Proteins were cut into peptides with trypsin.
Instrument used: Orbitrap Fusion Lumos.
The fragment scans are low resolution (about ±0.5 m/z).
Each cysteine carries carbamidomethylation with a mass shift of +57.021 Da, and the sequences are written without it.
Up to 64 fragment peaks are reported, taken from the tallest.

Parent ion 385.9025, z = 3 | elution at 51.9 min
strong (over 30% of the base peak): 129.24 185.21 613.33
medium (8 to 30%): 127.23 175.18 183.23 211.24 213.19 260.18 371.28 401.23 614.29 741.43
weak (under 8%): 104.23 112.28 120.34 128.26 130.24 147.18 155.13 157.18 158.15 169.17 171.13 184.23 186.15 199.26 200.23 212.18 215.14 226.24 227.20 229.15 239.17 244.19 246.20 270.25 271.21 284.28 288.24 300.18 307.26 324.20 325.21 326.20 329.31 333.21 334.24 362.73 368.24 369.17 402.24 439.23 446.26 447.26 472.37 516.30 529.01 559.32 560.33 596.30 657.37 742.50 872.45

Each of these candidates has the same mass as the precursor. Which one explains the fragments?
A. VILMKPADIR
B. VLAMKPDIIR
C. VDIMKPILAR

B fits best.

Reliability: 0.99
Annotated peaks: 175.18 y1+, 288.24 y2+, 401.23 y3+, 516.30 y4+, 613.33 y5+, 307.26 y5++, 741.43 y6+, 371.28 y6++, 872.45 y7+, 472.37 y8++, 213.19 b2+, 284.28 b3+, 185.21 a2+, 402.24 y3+ 13C, 614.29 y5+ 13C, 742.50 y6+ 13C